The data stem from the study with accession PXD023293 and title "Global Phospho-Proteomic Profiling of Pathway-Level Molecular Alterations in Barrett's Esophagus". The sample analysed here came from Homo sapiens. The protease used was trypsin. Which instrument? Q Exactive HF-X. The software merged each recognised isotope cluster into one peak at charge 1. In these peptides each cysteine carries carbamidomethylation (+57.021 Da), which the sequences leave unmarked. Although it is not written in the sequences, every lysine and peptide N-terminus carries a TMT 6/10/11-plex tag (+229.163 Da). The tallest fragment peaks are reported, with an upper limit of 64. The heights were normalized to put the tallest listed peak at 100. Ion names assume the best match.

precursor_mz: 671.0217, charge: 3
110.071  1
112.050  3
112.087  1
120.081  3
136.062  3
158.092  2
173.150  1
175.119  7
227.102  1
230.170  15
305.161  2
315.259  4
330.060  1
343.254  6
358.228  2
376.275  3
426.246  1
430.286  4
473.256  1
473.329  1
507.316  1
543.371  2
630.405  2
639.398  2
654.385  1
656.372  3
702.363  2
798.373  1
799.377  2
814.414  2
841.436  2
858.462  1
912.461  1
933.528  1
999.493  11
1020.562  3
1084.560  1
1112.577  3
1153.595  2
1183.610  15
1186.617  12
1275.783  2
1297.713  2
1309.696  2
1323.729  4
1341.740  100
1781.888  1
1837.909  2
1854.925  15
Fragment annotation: 230.170 tag ion | 120.081 imm(F) | 376.275 y1+ | 1309.696 y8+ | 1153.595 y7+ | 814.414 y4+ | 702.363 b4+ | 841.436 b5-NH3+ | 507.316 y2+ | 1084.560 b7+ | 654.385 y3+ | 112.087 imm(R-NH3) | 858.462 b5+
Putative IDs:
- TQQDRPEICFMK [fairly confident, 90%]
Mods: only the fixed ones
Formula: C81[13C]8H145N21[15N]2O25S2
Precursor error: +0.0 ppm
Intensity explained: 14%
Bonds covered: 7 of 11
Source protein: Calcium-transporting ATPase type 2C member 1 (ATP2C1, P98194)
Organism: Homo sapiens